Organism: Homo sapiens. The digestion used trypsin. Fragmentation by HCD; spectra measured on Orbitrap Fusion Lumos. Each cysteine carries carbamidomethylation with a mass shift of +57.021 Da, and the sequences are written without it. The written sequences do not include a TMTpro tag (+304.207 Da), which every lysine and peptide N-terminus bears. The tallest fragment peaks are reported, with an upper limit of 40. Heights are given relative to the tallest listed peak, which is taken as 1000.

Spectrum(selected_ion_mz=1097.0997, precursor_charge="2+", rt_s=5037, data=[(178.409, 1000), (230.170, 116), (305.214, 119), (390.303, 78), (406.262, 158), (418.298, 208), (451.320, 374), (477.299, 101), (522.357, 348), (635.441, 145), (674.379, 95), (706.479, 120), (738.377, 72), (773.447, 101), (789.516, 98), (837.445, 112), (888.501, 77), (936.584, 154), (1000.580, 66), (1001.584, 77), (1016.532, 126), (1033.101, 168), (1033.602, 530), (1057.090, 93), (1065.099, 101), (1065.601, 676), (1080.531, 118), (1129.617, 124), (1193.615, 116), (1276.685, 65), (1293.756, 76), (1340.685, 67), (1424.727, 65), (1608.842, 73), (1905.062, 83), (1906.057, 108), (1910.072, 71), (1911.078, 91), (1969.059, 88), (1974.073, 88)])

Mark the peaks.
451.320 = y1, 522.357 = y2, 635.441 = y3, 706.479 = y4, 1000.580 = y6, 406.262 = b1, 738.377 = b4, 837.445 = b5, 1080.531 = b7, 1193.615 = b8, 1340.685 = b9, 789.516 = y5-CH4SO, 936.584 = y6-CH4SO, 1065.099 = parent-CH4SO^2, 305.214 = whole tag, 1001.584 = y6+i

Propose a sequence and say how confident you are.
* TSMNVNEIFM[+15.9949]AIAK	99%

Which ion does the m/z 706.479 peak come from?
The ion y4 gives the peak at m/z 706.479; it corresponds to the last 4 residues (AIAK), charge 1+.

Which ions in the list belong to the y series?
y1, y2, y3, y4 and y6.

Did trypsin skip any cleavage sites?
None present.